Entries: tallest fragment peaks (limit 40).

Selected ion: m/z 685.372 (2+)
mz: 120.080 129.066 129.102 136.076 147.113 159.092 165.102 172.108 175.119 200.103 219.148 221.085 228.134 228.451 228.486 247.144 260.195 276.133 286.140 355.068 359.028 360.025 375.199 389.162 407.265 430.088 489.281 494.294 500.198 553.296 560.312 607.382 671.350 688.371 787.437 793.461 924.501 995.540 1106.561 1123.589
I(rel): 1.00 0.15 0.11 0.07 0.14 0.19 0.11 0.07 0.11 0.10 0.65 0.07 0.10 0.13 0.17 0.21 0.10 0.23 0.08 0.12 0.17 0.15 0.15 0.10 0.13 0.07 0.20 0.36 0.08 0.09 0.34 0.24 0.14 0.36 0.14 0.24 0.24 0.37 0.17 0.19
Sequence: VFQAMWLSFLK - almost certain
Modifications: none
Bonds covered: 9 of 10
Source protein: Nucleolar complex protein 4 homolog (NOC4L, Q9BVI4)
Precursor neutral mass: 1368.729 Da
Residues whose order the peaks leave open: V1-F2
Explained peaks:
m/z 120.080: imm(F)
m/z 129.102: y1-H2O
m/z 147.113: y1
m/z 159.092: imm(W)
m/z 172.108: internal QA-CO
m/z 200.103: internal QA
m/z 219.148: a2
m/z 247.144: b2
m/z 260.195: y2
m/z 276.133: internal FQ
m/z 375.199: b3
m/z 389.162: internal AMW
m/z 407.265: y3
m/z 494.294: y4
m/z 553.296: y9-H2O 2+
m/z 607.382: y5
m/z 793.461: y6
m/z 924.501: y7
m/z 995.540: y8
m/z 1106.561: y9-NH3
m/z 1123.589: y9

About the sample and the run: The sample derives from Homo sapiens. Sample details: strain: HEK-293T; material: nuclear extract; extract: mNeonGreen-Trap immunoprecipitation. Cleaved with trypsin. MS2 spectra: HCD, acquired on Orbitrap Exploris 480.